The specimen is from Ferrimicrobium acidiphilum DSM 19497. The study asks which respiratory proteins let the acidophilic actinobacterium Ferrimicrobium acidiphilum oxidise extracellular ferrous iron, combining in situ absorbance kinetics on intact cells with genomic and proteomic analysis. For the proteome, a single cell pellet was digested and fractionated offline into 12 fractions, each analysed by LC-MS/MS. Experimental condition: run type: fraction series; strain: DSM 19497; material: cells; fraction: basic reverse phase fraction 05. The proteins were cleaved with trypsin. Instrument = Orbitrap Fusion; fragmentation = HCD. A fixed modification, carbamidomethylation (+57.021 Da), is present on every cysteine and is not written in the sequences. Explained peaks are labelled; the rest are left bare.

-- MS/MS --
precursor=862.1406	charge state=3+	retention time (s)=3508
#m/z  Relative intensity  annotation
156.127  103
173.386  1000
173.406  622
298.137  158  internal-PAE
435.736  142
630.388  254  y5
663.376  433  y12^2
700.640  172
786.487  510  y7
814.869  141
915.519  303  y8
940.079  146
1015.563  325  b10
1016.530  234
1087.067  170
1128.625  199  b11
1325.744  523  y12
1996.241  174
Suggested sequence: VLFVDELAAGLMPAELEGVTQLLR
Posterior probability: 90%
Alternative assignments: none
Modified residues: none | Precursor error: +0.7 ppm | Explained intensity: 48% | Bonds covered: 6 of 23 | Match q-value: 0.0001 | Organism: Ferrimicrobium acidiphilum | Precursor neutral mass: 2583.400 Da | Stretches of unproven order: V1-G10, P13-L16, G18-V19, T20-R24